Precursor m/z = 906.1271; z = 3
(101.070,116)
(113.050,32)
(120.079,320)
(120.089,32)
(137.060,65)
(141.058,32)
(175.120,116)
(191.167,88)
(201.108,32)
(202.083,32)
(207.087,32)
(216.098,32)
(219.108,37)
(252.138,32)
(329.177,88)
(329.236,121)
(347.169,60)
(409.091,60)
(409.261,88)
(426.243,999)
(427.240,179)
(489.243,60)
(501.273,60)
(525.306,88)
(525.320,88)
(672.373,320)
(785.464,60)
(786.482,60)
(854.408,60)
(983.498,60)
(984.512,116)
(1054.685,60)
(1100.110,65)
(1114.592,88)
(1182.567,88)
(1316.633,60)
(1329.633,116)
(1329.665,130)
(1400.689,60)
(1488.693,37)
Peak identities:
  175.12 y(1) +R
  426.24 y(4) +PPG
  525.32 y(5) +V
  672.37 y(6) +F
  785.46 y(7) +L
  1114.59 y(11)
  1316.63 y(13) +SD
  219.11 b(2) +AF
  347.17 b(3) +Q
  489.24 b(5) +AA
  854.41 b(8) +IDH
  1182.57 b(11) +LSQ
  1329.67 b(12) +F
  1400.69 b(13) +A
  983.50 y(9)-NH3
  201.11 b(2)-H2O
  202.08 int GGS
  216.10 int SQ
  329.18 int LSQ
  101.07 Q immonium
  120.08 F immonium
  427.24 y(4) 13C
Best hit: AFQAAIDHLSQFASDGGSQLFVPPGR - confident
Elemental formula: C122H182N34O37 | Monoisotopic mass: 2715.3405 Da | Bonds covered: 13 of 25 | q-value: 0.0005 | Source protein: Polygalacturonase (VitviT2T_001699, A0ABY9BGC7) | Residues: 71-96 | Taxon: Vitis vinifera

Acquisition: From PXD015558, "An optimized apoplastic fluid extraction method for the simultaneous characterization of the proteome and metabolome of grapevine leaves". Organism: Vitis vinifera. Sample details: material: leaf apoplastic fluid; extract: apoplastic proteins, methanol/ammonium acetate precipitated, in-gel trypsin digest. Protein cleavage by trypsin. Tandem mass spectra were obtained on TripleTOF 6600.